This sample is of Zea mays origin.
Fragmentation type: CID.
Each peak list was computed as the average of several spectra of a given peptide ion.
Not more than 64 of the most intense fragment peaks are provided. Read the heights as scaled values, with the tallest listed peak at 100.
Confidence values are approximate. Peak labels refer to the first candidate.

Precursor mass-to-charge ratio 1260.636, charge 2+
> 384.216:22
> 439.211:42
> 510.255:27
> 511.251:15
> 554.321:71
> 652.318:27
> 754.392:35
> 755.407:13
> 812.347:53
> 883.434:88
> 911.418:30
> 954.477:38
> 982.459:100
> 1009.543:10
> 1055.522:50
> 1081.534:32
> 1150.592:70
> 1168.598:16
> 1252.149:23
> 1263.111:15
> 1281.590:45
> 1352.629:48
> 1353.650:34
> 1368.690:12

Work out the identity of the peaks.
439.211 [y3+]; 510.255 [y4+]; 511.251 [y4+ M+1]; 554.321 [b7+]; 652.318 [y6+]; 754.392 [b9+]; 755.407 [b9+ M+1]; 812.347 [y7+]; 883.434 [b10+]; 911.418 [y8+]; 954.477 [b11+]; 982.459 [y9+]; 1055.522 [b12+]; 1081.534 [y10+]; 1150.592 [b13-H2O+]; 1168.598 [b13+]; 1281.590 [y12+]; 1352.629 [y13+]; 1353.650 [y13+ M+1]; 1368.690 [b15+]

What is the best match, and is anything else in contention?
1) AAAAAVVAEEATIAEAVAVC[+57.0215]AAAYEK [99%]

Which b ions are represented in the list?
b7, b9, b10, b11, b12, b13 and b15.

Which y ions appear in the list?
y3, y4, y6, y7, y8, y9, y10, y12 and y13.

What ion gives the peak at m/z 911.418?
What appears at m/z 911.418 is y8+, namely the last 8 residues (VCAAAYEK), charge 1+.